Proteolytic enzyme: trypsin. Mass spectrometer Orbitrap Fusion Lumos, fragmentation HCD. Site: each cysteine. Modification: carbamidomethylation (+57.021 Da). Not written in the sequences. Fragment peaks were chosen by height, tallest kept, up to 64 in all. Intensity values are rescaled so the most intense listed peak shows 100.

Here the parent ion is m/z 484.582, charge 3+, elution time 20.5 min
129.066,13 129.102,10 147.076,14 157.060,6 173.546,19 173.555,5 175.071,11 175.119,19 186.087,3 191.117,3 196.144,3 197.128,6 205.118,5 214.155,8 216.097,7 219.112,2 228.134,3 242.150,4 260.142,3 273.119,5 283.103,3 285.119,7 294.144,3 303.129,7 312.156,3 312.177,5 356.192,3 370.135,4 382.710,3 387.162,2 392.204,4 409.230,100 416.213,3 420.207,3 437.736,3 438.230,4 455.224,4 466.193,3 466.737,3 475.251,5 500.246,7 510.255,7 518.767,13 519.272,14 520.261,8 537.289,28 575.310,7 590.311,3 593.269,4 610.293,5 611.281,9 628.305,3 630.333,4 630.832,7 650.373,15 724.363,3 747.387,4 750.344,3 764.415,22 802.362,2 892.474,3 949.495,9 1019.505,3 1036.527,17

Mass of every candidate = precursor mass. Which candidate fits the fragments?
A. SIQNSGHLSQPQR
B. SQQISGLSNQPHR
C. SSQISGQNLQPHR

C, that is, SSQISGQNLQPHR. Matched b and y ions: 1 for A, 6 for B and 18 for C.

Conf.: 99%
Peak labels: 147.076 a2 | 157.060 b2-H2O | 175.071 b2 | 175.119 y1 | 186.087 int(GQ) | 205.118 y3(2+) | 214.155 int(QI-CO) | 216.097 int(SQ) | 228.134 int(NL) | 242.150 int(QI) | 273.119 int(SGQ) | 285.119 b3-H2O | 303.129 b3 | 312.177 y2 | 356.192 int(QNL) | 382.710 y6(2+) | 387.162 int(SGQN) | 392.204 y3-NH3 | 409.230 y3 | 416.213 b4 | 438.230 y7-NH3(2+) | 466.737 y8-NH3(2+) | 475.251 y8(2+) | 510.255 y9-NH3(2+) | 518.767 y9(2+) | 519.272 y9(2+) isotope | 520.261 y4-NH3 | 537.289 y4 | 575.310 y10(2+) | 630.333 y11-H2O(2+) | 650.373 y5 | 747.387 y6-NH3 | 764.415 y6 | 802.362 b8 | 892.474 y7 | 949.495 y8 | 1019.505 y9-NH3 | 1036.527 y9